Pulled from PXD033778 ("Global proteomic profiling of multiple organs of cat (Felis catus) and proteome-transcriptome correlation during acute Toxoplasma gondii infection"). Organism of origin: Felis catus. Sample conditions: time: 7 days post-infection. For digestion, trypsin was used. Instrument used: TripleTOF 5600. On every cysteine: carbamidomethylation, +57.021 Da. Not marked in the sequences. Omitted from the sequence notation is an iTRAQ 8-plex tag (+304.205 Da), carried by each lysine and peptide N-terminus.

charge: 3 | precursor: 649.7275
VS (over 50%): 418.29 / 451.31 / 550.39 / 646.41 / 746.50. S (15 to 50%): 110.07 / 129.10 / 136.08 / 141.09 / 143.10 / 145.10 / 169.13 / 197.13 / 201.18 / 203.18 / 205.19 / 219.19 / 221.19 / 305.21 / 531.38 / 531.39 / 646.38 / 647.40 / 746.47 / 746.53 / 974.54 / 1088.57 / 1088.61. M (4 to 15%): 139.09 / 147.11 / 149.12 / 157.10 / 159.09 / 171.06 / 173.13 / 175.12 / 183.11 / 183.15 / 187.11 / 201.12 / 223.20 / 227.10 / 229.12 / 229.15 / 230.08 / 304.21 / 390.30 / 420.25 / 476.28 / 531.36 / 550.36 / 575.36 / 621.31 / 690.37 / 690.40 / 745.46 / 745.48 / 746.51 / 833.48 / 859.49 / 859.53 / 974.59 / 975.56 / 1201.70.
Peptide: ILDVNDNIPVVK
Confidence in the match: secure
Share of listed intensity explained: 38%; Species: Felis catus
Interpreted peaks:
tag ion: 305.21
a1: 390.30
b1: 418.29
y1: 451.31
b2: 531.38
y2: 550.39
b3: 646.41
b4: 745.48
y4: 746.51
b5: 859.53
b6: 974.54
b7: 1088.57